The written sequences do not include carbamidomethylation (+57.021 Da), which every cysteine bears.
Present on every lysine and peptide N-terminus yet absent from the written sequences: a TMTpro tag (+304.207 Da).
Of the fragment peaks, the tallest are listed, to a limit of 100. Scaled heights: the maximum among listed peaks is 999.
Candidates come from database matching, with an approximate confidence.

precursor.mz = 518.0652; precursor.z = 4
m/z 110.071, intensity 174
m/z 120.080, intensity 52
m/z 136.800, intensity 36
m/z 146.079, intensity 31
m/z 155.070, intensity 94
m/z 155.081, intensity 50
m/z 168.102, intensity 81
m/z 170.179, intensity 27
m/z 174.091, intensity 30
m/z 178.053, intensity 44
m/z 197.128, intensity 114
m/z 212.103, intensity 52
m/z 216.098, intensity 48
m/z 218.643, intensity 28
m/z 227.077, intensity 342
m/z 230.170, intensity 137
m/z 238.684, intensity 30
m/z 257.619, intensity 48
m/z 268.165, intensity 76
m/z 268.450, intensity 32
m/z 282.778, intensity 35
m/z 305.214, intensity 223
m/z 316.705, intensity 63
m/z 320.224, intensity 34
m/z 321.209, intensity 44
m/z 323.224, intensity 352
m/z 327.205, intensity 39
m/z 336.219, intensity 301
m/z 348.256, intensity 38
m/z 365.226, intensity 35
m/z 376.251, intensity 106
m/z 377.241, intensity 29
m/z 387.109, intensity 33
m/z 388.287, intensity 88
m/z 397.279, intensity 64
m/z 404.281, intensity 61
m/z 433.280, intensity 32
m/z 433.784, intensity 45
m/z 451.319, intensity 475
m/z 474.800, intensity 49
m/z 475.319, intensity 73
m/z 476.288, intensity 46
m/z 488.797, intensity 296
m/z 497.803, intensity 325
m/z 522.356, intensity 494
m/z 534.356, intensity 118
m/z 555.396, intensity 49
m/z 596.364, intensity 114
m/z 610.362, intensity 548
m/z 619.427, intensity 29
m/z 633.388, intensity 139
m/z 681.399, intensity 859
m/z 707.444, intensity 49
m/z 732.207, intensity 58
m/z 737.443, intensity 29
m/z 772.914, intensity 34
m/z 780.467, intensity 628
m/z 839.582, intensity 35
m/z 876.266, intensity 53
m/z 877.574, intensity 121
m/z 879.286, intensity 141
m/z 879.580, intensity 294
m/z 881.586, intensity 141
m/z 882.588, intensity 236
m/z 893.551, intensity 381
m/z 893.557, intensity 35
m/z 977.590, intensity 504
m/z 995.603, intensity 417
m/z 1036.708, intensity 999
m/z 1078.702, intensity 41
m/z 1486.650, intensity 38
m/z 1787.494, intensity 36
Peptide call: APHAVLTPVAASQAK - 0.99
Modifications: only the fixed ones
Calculated monoisotopic mass: 2068.2290 Da
Protein: Nucleoporin 214 (Nup214, D4ACK1)
Measured neutral mass: 2068.232 Da
Order taken from the database: P2-H3, P8-A11, S12-Q13
Assigned peaks: y1 at 451.319 | y2 at 522.356 | y4 at 737.443 | b1 at 376.251 | b3 at 610.362 | b4 at 681.399 | b5 at 780.467 | b6 at 893.551 | b7^2+ at 497.803 | y3-NH3 at 633.388 | b7-H2O^2+ at 488.797 | a1 at 348.256 | internal PV at 197.128 | internal SQ at 216.098 | internal PVA at 268.165 | imm. H at 110.071 | tag ion at 305.214

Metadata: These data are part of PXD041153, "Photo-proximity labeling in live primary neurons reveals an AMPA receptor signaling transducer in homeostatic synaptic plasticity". This sample is of Rattus norvegicus origin. Digestion was done with trypsin. Mass spectrometer: Orbitrap Exploris 480. The software merged each recognised isotope cluster into one peak at charge 1.